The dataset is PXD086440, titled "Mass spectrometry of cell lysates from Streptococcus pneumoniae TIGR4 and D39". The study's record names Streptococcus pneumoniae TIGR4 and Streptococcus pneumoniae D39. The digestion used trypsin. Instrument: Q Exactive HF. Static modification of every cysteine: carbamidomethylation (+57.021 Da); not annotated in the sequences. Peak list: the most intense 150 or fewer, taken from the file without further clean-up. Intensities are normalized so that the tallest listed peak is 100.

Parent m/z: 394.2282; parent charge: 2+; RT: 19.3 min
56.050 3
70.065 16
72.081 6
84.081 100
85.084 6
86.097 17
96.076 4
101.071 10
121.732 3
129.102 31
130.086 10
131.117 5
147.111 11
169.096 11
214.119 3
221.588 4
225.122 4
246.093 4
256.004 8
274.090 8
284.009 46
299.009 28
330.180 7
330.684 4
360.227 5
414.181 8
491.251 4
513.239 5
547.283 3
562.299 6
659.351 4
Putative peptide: KPAMNVK (confident)
Modifications: none; Formula: C34H62N10O9S; Calculated mass: 786.4422 Da; Precursor error: -0.4 ppm; Bond coverage: 3 of 6; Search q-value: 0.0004; Source protein: Formate acetyltransferase (pflB, A0A0H2ZQE4); Taxon: Streptococcus pneumoniae; Precursor neutral mass: 786.442 Da; Order not shown by the fragments: A3-V6
Fragment annotation:
147.111	y(1)
562.299	y(5)
659.351	y(6)
330.180	y(6)++
129.102	y(1)-H2O
130.086	y(1)-NH3
70.065	P immonium
72.081	V immonium
84.081	K-NH3 immonium
85.084	K-NH3 immonium isotope
330.684	y(6)++ isotope